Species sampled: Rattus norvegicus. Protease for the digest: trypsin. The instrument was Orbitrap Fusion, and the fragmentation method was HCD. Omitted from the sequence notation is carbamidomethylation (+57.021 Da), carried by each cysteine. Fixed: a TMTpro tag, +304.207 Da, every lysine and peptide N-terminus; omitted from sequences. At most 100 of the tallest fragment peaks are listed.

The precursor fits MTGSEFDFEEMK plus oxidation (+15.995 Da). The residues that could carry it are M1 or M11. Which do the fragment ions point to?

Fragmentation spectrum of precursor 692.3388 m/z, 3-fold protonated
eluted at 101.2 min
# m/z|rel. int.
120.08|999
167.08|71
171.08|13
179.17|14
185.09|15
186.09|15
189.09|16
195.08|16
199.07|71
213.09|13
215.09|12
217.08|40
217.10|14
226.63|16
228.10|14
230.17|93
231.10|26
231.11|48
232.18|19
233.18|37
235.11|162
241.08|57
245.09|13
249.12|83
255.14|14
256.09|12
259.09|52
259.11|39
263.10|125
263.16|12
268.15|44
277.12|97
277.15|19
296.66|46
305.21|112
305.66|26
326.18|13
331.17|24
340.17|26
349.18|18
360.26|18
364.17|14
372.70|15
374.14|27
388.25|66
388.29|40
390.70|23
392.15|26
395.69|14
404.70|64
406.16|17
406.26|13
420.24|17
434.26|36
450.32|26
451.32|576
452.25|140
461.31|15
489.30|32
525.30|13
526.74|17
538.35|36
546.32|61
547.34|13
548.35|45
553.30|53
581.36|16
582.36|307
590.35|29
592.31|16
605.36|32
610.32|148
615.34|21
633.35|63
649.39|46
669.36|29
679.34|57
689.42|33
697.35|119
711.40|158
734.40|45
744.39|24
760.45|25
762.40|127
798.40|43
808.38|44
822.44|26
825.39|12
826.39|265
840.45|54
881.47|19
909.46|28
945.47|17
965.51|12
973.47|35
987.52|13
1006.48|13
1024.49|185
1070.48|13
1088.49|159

The ions y2 at 582.36, b5 at 826.39 and b7 at 1088.49 fit M1 and not M11. The site is M1: M(+15.99)TGSEFDFEEMK.

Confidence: very high, 99%
Annotated peaks: 451.32 y1, 582.36 y2, 711.40 y3, 840.45 y4, 987.52 y5, 452.25 b1, 553.30 b2, 610.32 b3, 697.35 b4, 826.39 b5, 973.47 b6, 1088.49 b7, 822.44 y4-18, 489.30 b2-64, 546.32 b3-64, 592.31 b3-18, 633.35 b4-64, 679.34 b4-18, 762.40 b5-64, 808.38 b5-18, 909.46 b6-64, 1024.49 b7-64, 1070.48 b7-18, 525.30 a2, 669.36 a4, 798.40 a5, 945.47 a6, 189.09 internal-SE-28, 199.07 internal-SE-18, 217.08 internal-SE, 231.10 internal-EE-28, 235.11 internal-FD-28, 241.08 internal-EE-18, 249.12 internal-EF-28, 259.09 internal-EE, 259.11 internal-EF-18, 263.10 internal-FD, 277.12 internal-EF, 374.14 internal-EFD-18, 392.15 internal-EFD, 406.16 internal-FEE, 120.08 F immonium, 305.21 tag ion